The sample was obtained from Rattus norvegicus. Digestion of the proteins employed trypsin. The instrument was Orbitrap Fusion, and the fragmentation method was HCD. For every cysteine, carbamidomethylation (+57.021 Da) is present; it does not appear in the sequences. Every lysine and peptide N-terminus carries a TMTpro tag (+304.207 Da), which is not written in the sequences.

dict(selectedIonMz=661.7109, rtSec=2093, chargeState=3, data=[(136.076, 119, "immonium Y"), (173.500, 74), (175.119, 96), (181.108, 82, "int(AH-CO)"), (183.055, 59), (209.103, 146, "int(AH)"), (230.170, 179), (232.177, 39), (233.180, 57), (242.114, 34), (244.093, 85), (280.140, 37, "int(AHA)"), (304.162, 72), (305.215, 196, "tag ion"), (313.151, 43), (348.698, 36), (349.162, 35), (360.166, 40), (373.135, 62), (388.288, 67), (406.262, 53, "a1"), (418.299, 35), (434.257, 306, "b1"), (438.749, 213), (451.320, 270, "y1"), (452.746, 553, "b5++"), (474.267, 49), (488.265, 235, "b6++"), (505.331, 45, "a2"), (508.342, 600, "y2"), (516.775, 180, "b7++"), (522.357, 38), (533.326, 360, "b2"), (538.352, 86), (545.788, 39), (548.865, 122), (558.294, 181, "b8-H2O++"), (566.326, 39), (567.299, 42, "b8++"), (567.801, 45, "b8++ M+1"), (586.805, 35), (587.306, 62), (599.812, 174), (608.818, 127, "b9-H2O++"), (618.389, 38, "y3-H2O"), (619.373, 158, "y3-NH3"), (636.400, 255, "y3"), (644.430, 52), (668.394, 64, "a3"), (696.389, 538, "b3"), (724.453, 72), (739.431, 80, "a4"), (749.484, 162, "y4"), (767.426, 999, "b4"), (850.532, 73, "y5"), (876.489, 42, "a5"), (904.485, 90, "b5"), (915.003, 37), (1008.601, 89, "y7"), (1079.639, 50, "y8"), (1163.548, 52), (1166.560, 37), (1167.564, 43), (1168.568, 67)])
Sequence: EVYAHAGTTLQGK
How sure: 0.99
Lower-ranked matches: none close
Mass error: +1.3 ppm | Bond coverage: 12 of 12 | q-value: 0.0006 | From protein: Kelch-like protein 22 (Klhl22, D3ZZC3) | Precursor neutral mass: 1982.111 Da